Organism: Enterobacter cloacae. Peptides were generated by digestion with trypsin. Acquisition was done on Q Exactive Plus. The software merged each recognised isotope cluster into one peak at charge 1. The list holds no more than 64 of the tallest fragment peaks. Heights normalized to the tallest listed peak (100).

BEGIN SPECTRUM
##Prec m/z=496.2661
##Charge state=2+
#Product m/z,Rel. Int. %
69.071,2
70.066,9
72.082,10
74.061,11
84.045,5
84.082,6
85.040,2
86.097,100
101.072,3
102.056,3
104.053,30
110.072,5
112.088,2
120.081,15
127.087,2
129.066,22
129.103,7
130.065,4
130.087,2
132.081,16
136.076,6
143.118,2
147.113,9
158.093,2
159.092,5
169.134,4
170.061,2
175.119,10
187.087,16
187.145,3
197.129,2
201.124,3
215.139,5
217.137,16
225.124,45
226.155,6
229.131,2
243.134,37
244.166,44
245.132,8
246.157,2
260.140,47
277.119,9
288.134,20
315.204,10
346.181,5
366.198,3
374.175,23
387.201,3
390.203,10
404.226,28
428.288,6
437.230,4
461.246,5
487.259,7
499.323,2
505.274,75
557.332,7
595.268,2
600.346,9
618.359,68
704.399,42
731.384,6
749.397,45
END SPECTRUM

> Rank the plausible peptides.
[+42.0106]-SIMLTGTAR
Confidence: firm
Alternatives: none

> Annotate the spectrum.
[(175.119, "y1"), (246.157, "y2"), (404.226, "y4"), (505.274, "y5"), (618.359, "y6"), (749.397, "y7"), (243.134, "b2"), (374.175, "b3"), (487.259, "b4"), (158.093, "y1-NH3"), (229.131, "y2-NH3"), (387.201, "y4-NH3"), (600.346, "y6-H2O"), (731.384, "y7-H2O"), (366.198, "y7-H2O(2+)"), (225.124, "b2-H2O"), (102.056, "a1"), (215.139, "a2"), (346.181, "a3"), (217.137, "internal IM-CO"), (245.132, "internal IM"), (74.061, "immonium T"), (86.097, "immonium L/I"), (104.053, "immonium M"), (112.088, "immonium R-NH3")]

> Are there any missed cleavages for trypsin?
None were missed.

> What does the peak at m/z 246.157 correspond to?
That peak, m/z 246.157, is y2: the last 2 residues (AR), charge 1+.

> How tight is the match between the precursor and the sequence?
Calculated m/z 496.2657 implies an error of +0.8 ppm.

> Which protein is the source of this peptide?
N-acetylmuramic acid 6-phosphate etherase (HWQ14_13295, A0A7H8UGI7), residues 2 to 10; number of other genes with the same peptide: 1.